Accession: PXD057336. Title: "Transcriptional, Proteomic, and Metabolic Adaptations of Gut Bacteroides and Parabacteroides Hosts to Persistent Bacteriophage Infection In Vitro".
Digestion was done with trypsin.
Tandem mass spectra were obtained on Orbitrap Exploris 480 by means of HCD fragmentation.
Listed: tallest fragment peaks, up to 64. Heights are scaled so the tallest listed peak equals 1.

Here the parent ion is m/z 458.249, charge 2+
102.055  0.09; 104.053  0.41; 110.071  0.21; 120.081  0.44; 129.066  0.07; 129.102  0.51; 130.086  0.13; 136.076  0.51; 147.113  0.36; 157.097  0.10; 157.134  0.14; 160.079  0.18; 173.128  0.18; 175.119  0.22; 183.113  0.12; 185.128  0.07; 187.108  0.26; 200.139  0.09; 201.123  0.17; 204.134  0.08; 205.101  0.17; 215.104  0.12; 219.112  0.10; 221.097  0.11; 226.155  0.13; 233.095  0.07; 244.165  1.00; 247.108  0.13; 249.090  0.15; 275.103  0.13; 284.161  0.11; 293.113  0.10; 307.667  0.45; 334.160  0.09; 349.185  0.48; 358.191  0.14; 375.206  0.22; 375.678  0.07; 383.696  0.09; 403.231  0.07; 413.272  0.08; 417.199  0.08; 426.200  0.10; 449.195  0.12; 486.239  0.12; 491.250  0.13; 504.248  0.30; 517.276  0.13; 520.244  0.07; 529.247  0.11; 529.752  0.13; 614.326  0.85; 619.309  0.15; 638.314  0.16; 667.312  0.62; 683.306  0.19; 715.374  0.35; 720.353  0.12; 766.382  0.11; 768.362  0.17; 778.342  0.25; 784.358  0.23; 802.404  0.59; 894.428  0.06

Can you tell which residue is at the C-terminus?
R, that is, arginine.

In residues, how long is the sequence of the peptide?
Number of residues: 8.

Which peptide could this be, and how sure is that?
* ISTPNIDR: 90%
* LSTPNIDR: 10%
Leucine and isoleucine cannot be told apart here.

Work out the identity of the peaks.
a2 173.128
y1 175.119
b2-H2O 183.113
b2 201.123
b3-H2O 284.161
y5++ 307.667
y6-H2O++ 349.185
y6++ 358.191
y3 403.231
y4 517.276
y5 614.326
y6 715.374
y7 802.404
Looks chimeric with: M[+15.9949]TYEMPK, 2+, precursor 458.20. Ions: y1 147.113, y2 244.165, b2 249.090, y3 375.206, y4 504.248, y5 667.312, y6 768.362